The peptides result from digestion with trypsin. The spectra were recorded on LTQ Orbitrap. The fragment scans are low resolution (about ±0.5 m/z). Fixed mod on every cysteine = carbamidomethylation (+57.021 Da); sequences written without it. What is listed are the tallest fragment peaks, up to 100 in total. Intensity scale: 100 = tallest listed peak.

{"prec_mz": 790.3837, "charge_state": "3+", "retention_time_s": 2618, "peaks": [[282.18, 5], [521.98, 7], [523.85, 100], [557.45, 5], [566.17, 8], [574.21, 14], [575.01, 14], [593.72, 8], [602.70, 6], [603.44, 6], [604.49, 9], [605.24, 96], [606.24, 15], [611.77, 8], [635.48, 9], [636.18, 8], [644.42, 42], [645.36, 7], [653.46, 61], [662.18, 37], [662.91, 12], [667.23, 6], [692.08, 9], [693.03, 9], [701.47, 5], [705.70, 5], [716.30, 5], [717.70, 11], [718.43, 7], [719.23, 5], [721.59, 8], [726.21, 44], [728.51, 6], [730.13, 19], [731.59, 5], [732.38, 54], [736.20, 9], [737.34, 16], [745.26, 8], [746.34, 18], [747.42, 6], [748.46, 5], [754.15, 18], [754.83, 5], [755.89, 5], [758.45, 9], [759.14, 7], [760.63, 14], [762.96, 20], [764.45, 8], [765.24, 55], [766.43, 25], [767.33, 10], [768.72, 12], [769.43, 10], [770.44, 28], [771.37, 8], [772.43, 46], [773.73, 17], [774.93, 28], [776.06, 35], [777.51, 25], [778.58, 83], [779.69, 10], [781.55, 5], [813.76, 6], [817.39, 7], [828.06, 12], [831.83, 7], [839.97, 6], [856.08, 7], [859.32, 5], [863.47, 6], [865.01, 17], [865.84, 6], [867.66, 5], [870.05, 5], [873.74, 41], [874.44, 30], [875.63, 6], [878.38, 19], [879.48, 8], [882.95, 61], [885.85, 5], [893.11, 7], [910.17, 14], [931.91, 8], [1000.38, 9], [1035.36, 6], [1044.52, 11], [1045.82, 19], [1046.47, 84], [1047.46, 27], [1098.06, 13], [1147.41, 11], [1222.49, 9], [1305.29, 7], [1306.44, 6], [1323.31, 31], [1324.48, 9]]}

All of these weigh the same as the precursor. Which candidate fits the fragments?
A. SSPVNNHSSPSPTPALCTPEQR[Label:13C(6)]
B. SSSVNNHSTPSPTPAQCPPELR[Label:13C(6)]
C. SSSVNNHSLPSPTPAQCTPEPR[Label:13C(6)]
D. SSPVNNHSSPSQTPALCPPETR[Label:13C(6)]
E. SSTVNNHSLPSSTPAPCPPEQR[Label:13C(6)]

Option D. Matched b and y ion counts: 10 for A, 8 for B, 10 for C, 24 for D and 6 for E.

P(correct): 99%
Peaks accounted for:
  282.18 y(2)+
  523.85 y(9)++
  574.21 y(10)++
  602.70 b(12)-H2O++
  605.24 y(5)+
  606.24 y(5)+ isotope
  611.77 b(12)++
  653.46 b(13)-H2O++
  662.18 b(13)++
  732.38 y(20)+++
  736.20 b(7)+
  737.34 b(15)-H2O++
  746.34 b(15)++
  765.24 y(6)+
  766.43 y(6)+ isotope
  773.73 y(14)++
  817.39 y(15)++
  878.38 y(7)+
  879.48 y(7)+ isotope
  882.95 b(17)++
  885.85 y(16)++
  1000.38 y(18)++
  1044.52 b(20)++
  1046.47 y(9)+
  1047.46 y(9)+ isotope
  1098.06 y(20)++
  1147.41 y(10)+
  1222.49 b(12)+